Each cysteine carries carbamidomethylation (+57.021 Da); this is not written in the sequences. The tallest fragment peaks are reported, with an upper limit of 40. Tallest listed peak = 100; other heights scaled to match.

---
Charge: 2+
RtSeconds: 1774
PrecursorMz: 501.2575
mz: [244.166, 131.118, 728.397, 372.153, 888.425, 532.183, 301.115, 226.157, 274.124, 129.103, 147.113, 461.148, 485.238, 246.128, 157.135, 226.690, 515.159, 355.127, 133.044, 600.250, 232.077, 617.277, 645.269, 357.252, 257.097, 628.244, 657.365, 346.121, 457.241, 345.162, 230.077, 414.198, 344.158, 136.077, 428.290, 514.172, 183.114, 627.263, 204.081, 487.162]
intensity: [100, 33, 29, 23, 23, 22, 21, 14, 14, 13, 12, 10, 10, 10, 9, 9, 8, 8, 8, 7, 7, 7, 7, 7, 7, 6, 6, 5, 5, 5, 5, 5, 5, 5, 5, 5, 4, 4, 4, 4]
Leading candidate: ICANDAIPK
Est. probability: 0.99
Molecular formula: C42H72N12O14S
Error: -0.7 ppm
Matched intensity: 71%
Bonds covered: 7 of 8
Protein: Translation machinery-associated protein 16 (TMA16, Q96EY4)
Neutral mass: 1000.500 Da
Stretches of unproven order: N4-D5
Peak labels: 147.11 (y1), 244.17 (y2), 357.25 (y3), 428.29 (y4), 657.37 (y6), 728.40 (y7), 888.43 (y8), 274.12 (b2), 345.16 (b3), 645.27 (b6), 129.10 (y1-18), 226.16 (y2-18), 627.26 (b6-18), 628.24 (b6-17), 246.13 (a2), 617.28 (a6), 204.08 (int CA-28), 230.08 (int ND), 232.08 (int CA), 301.12 (int AND), 346.12 (int CAN), 372.15 (int ANDA), 414.20 (int NDAI), 461.15 (int CAND), 133.04 (imm. C(cam))

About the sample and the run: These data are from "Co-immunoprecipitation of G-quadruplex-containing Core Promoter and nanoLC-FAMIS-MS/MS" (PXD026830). Species: Homo sapiens. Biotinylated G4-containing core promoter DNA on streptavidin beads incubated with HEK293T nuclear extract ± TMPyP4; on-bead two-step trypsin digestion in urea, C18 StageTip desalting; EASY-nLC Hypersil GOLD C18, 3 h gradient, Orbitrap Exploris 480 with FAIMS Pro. Sample details: strain: HEK293T; material: nuclear extract; extract: pull-down with biotinylated G4-containing core promoter DNA; treatment: vehicle (DMSO). The digest was prepared with trypsin. MS instrument: Orbitrap Exploris 480 | fragmentation: HCD.